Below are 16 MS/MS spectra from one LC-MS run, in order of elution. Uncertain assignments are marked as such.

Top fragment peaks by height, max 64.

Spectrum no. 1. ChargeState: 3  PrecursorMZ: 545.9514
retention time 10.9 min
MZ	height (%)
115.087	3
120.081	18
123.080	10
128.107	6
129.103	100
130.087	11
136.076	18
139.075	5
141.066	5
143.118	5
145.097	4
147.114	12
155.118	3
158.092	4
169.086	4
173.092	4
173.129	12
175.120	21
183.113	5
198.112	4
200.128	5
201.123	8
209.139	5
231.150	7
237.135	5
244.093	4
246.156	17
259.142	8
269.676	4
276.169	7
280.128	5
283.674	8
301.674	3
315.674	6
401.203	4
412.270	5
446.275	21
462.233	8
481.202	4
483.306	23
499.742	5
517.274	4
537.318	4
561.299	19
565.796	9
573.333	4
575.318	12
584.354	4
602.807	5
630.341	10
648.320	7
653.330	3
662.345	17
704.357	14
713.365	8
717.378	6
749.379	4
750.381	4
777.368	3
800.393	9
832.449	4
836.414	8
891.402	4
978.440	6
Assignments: nothing assigned
Call: no confident match
Neutral mass: 1634.832 Da

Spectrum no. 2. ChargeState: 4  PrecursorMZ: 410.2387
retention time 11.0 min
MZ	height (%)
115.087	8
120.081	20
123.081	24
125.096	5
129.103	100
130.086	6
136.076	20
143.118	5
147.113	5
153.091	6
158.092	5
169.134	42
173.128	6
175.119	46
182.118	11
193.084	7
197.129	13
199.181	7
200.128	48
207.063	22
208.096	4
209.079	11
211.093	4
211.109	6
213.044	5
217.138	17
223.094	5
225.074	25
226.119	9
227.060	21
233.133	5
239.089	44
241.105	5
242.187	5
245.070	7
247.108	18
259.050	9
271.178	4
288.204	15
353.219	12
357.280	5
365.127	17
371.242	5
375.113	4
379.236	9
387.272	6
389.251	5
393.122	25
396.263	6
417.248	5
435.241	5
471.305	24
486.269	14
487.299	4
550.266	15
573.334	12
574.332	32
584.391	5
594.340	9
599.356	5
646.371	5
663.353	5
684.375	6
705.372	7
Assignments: nothing assigned
Call: no peptide assigned
Neutral mass: 1636.926 Da

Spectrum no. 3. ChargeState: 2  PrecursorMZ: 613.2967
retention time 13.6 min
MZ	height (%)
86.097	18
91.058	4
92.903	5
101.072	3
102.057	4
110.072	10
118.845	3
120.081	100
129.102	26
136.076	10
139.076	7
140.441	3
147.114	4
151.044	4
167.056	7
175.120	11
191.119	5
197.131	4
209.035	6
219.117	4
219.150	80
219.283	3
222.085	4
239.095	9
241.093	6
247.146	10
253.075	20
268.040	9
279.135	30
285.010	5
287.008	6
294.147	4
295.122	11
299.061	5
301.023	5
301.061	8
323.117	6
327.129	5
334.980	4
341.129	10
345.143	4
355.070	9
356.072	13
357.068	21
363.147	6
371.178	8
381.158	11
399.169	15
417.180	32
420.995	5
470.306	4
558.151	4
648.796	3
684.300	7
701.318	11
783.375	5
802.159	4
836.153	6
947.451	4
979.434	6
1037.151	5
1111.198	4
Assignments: nothing assigned
Call: unidentified
Neutral mass: 1224.579 Da

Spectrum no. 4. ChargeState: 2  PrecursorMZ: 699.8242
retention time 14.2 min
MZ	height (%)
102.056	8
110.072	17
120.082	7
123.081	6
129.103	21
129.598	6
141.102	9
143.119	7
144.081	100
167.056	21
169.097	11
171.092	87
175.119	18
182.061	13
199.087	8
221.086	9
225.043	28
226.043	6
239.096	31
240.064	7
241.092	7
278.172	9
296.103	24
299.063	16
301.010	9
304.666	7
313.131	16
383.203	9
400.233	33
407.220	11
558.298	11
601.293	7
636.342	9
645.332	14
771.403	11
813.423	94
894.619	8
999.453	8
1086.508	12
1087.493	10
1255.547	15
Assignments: nothing assigned
Call: no peptide assigned
Neutral mass: 1397.634 Da

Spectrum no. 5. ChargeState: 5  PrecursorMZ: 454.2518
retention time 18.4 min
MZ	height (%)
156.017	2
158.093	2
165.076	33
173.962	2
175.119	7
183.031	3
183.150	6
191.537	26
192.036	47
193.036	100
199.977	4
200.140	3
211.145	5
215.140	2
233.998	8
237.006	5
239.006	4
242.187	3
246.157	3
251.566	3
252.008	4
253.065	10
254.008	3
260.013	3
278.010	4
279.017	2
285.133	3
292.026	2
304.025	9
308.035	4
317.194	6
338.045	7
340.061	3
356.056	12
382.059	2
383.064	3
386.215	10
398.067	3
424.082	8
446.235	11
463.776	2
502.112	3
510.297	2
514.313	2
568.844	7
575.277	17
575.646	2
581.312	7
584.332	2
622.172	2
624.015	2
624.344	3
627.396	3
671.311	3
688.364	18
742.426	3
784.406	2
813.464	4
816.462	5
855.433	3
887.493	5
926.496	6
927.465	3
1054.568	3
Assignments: nothing assigned
Call: no peptide assigned
Neutral mass: 2266.223 Da

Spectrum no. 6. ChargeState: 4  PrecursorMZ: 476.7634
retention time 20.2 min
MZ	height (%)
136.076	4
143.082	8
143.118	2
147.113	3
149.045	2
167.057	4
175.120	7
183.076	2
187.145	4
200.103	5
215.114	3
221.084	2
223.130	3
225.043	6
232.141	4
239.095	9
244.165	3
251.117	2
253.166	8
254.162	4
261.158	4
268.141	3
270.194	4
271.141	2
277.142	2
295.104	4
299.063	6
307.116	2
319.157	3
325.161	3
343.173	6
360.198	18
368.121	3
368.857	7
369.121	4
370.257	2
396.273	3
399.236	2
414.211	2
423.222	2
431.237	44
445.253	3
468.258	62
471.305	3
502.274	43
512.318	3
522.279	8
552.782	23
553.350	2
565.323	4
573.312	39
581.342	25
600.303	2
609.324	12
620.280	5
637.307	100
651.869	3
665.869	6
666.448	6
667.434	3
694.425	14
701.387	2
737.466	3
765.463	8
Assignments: b2+ (143.082), b3+ (200.103), y1+ (147.113), b6+ (512.318), b5+ (399.236), b4+ (271.141)
Call: AAGAKIRVTDFEENLAAK
Reliability: long shot
Neutral mass: 1903.024 Da

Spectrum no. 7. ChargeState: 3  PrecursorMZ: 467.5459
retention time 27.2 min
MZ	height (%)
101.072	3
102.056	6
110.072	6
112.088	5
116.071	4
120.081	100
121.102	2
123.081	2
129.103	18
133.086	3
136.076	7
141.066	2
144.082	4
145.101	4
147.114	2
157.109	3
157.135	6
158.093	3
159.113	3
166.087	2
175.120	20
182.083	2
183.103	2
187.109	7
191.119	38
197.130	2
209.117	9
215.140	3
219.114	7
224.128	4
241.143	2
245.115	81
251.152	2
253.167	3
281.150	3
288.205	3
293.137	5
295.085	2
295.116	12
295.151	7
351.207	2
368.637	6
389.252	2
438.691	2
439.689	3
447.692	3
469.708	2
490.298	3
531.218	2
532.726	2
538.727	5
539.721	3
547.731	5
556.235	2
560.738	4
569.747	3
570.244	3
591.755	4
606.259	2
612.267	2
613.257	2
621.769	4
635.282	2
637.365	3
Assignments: nothing assigned
Call: unknown
Neutral mass: 1399.616 Da

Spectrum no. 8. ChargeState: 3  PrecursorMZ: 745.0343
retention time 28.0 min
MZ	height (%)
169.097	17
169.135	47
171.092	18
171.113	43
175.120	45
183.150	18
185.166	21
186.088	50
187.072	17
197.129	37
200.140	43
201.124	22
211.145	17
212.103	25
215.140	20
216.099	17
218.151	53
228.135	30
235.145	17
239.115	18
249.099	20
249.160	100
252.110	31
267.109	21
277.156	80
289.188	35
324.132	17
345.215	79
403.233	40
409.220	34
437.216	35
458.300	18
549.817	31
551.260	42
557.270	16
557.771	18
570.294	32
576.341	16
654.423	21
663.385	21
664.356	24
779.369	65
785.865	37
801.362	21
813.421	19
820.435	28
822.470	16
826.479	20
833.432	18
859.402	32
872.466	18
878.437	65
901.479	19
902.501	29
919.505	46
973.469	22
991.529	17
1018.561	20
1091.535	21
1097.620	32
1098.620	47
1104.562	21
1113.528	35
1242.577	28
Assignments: nothing assigned
Call: none found
Neutral mass: 2232.081 Da

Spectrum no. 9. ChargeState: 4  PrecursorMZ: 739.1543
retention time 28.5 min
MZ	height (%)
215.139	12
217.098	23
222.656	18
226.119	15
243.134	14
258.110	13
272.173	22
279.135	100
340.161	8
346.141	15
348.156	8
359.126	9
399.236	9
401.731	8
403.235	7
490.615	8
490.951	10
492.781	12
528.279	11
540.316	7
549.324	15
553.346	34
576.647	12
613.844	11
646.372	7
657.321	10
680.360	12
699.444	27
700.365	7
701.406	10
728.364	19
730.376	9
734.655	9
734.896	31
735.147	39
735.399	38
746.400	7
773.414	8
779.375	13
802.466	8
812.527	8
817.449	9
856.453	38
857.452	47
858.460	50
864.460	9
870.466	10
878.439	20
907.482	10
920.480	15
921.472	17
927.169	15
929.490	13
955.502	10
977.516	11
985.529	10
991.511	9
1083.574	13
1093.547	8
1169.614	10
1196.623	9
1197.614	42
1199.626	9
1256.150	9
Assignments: nothing assigned
Call: no reliable match
Neutral mass: 2952.588 Da

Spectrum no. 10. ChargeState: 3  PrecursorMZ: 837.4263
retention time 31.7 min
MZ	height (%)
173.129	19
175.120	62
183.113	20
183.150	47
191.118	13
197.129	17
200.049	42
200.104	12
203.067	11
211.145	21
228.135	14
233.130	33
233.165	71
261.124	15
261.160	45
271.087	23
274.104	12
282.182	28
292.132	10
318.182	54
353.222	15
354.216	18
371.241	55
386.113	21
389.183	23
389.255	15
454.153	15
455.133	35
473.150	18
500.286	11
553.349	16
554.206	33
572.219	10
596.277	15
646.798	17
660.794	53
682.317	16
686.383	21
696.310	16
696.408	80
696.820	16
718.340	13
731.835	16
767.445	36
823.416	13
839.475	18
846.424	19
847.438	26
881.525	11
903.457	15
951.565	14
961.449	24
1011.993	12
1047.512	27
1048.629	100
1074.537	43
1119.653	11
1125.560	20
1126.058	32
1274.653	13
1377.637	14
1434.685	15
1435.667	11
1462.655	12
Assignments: nothing assigned
Call: unidentified
Neutral mass: 2509.257 Da

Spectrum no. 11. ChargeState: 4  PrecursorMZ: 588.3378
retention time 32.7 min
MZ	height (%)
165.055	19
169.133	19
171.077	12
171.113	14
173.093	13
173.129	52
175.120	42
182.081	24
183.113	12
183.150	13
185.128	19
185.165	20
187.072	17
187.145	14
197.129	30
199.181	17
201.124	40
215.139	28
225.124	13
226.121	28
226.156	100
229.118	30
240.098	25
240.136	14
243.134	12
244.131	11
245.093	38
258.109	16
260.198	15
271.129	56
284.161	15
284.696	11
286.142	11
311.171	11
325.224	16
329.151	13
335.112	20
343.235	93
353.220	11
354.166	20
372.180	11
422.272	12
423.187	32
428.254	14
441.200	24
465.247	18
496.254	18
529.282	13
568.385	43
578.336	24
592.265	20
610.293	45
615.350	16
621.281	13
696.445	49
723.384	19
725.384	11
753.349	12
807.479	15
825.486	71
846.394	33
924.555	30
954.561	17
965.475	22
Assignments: nothing assigned
Call: no confident match
Neutral mass: 2349.322 Da

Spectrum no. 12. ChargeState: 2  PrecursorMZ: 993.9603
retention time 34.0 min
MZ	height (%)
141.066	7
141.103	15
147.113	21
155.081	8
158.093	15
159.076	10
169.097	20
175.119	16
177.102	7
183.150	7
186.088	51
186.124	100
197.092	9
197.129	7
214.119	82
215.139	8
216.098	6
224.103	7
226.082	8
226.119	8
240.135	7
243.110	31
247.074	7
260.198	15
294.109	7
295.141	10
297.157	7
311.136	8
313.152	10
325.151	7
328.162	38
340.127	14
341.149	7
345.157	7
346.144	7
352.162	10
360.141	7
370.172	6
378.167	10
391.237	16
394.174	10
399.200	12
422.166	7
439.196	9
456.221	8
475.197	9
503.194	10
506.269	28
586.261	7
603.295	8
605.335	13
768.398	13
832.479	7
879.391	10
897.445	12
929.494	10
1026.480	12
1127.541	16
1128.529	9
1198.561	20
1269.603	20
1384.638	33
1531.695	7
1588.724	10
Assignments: nothing assigned
Call: no reliable match
Neutral mass: 1985.906 Da
Some peaks fit a peptide that may have been co-isolated: NVNAGFNAATEEYVDMIK, 2+, precursor 993.47. Ions: y1+ (147.113), b2+ (214.119), y2+ (260.198), b3+ (328.162), y3+ (391.237), b4+ (399.200), b5+ (456.221), y5+ (605.335), y6+ (768.398), y7+ (897.445), y8+ (1026.480), y10+ (1198.561), y11+ (1269.603)

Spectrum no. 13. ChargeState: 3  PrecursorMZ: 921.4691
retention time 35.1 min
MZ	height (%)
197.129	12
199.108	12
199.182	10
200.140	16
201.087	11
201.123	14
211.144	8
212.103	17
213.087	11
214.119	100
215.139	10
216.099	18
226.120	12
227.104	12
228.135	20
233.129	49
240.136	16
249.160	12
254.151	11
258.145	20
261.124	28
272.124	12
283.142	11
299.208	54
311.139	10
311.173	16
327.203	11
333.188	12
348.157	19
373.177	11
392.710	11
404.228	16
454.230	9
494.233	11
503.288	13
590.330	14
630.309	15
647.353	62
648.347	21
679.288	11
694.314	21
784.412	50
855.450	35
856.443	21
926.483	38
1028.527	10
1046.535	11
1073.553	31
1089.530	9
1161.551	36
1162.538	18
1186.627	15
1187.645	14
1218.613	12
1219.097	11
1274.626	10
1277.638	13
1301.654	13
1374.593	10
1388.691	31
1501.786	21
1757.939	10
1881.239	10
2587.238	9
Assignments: nothing assigned
Call: no confident match
Neutral mass: 2761.385 Da

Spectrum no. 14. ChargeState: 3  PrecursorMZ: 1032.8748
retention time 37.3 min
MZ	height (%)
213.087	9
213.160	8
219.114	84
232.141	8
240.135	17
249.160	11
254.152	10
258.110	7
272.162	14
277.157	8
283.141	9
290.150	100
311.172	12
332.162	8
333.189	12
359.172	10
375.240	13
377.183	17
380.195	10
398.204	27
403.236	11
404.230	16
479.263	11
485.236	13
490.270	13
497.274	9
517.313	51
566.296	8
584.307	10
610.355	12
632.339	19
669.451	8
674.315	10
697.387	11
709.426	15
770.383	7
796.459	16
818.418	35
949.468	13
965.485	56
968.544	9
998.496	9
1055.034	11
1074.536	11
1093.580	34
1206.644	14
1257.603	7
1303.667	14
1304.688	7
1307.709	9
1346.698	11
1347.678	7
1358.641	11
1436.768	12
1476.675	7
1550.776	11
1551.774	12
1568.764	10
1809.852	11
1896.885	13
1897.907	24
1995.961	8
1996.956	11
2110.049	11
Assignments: nothing assigned
Call: none found
Neutral mass: 3095.603 Da

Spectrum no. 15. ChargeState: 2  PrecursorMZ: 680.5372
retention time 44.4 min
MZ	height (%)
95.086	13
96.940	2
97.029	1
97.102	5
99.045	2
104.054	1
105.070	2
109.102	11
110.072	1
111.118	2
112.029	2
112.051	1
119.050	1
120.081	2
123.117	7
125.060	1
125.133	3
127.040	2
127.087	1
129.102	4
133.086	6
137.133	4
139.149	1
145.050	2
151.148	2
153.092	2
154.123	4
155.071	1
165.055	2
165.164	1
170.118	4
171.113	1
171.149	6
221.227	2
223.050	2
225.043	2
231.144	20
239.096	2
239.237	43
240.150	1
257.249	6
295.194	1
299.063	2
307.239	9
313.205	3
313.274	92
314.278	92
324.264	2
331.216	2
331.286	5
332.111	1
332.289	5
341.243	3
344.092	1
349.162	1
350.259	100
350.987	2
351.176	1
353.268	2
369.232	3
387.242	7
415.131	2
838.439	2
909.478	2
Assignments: nothing assigned
Call: no reliable match
Neutral mass: 1359.060 Da

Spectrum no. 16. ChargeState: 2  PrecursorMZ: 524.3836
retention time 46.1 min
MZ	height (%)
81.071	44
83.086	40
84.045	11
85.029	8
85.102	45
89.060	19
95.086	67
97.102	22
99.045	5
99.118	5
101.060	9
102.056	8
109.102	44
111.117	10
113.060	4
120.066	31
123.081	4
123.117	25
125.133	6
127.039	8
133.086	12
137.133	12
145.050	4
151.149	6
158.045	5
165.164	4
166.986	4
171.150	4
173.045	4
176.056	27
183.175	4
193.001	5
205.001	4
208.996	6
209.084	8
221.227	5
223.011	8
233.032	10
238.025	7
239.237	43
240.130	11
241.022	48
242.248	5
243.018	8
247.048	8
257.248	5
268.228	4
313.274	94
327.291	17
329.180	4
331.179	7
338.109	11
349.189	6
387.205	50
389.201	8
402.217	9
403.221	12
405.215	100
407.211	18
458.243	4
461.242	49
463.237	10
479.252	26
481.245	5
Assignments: nothing assigned
Call: no reliable match
Neutral mass: 1046.753 Da

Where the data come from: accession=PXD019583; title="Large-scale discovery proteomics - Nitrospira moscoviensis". The sample was obtained from Nitrospira moscoviensis. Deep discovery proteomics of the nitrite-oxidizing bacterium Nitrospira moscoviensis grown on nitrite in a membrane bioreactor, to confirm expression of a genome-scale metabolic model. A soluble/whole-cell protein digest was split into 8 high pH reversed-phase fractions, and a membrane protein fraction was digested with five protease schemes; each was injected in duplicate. Recorded for this sample: strain: M-1; genome: NZ_CP011801.1; material: cells; medium: NOB mineral salts medium with nitrite; setting: membrane bioreactor, steady state; extract: membrane protein fraction (DDM solubilised). The peptides come from proteins digested with trypsin. Instrument for these spectra: Q Exactive.